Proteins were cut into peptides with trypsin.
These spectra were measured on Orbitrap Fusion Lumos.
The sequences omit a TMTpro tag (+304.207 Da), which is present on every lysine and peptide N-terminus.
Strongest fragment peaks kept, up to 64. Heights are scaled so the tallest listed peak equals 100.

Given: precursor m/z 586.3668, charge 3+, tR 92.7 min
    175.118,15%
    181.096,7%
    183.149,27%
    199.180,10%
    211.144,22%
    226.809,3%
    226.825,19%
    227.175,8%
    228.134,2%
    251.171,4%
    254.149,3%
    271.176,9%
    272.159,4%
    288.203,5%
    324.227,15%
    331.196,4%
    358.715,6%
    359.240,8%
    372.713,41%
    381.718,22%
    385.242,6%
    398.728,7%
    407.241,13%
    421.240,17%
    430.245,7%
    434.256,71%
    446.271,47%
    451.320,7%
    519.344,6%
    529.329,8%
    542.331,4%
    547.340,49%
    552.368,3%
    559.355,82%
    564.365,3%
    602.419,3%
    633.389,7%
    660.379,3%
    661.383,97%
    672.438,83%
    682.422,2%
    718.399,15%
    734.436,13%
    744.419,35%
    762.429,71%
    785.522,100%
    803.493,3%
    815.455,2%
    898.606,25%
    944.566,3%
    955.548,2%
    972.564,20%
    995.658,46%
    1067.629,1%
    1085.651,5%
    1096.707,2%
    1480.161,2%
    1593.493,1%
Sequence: EINTPILILSALR
Confidence: highly likely, 90%
Alternatives: EVQTPILILSALR (less likely, 10%)
Another sequence also explains some of the peaks.
PTMs: only the fixed ones
Precursor mass error: +0.1 ppm
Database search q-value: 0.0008
Protein's organism: Bdellovibrio bacteriovorus
Measured neutral mass: 1756.079 Da
Peak assignments (first sequence):
175.118: y1
288.203: y2
359.240: y3
446.271: y4
559.355: y5
672.438: y6
785.522: y7
898.606: y8
995.658: y9
1096.707: y10
434.256: b1
547.340: b2
661.383: b3
762.429: b4
972.564: b6
1085.651: b7
271.176: y2-17
542.331: y5-17
529.329: b2-18
744.419: b4-18
955.548: b6-17
519.344: a2
633.389: a3
734.436: a4
944.566: a6
183.149: internal-PI-28
199.180: internal-IL-28
211.144: internal-PI
227.175: internal-IL
228.134: internal-IN
254.149: internal-LSA-18
272.159: internal-LSA
324.227: internal-PIL
385.242: internal-ILSA